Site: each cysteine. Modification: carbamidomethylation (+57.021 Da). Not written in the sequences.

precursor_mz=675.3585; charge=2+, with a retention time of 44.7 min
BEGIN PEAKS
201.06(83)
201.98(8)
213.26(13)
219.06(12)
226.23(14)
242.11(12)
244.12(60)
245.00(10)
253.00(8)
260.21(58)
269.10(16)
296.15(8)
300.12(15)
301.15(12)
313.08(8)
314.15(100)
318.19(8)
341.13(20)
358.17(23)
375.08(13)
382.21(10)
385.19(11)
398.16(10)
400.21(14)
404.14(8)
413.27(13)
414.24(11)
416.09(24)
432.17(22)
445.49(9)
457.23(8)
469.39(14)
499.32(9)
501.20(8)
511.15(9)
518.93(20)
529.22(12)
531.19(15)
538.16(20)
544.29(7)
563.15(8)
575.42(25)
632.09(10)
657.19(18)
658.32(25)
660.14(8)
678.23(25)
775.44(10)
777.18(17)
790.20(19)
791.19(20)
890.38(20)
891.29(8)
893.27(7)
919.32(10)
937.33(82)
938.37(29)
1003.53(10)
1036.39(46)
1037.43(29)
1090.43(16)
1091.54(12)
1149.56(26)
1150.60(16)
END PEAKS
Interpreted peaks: b2 (201.06), y2-H2O (242.11), y2 (260.21), b3-H2O (296.15), b3 (314.15), y3 (375.08), a4 (385.19), b4 (413.27), y7++ (469.39), y8++ (518.93), y4 (538.16), y9++ (575.42), b6-H2O or y5-H2O (657.19), y6 (790.20), y7-H2O (919.32), y7 (937.33), y7 M+1 (938.37), y8 (1036.39), y8 M+1 (1037.43), b9 (1090.43), b9 M+1 (1091.54), y9 (1149.56), y9 M+1 (1150.60)
Rank 1: SLLVFDHYDLK, 99%
Modified residues: none | Chemical formula: C64H96N14O18 | Calculated mass: 1348.7027 Da | Intensity explained: 54% | Bond coverage: 7 of 10 | Protein's organism: Bacillus subtilis | Neutral mass: 1348.702 Da

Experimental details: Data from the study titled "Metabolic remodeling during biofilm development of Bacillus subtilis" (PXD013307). Organism: Bacillus subtilis subsp. subtilis NCIB 3610 = ATCC 6051 = DSM 10. Sample conditions: strain: NCIB 3610; material: pellicle biofilm cells; time: 32 h. enzyme=trypsin. The peptide ions were fragmented by HCD. Fragment tolerance: 0.5 m/z.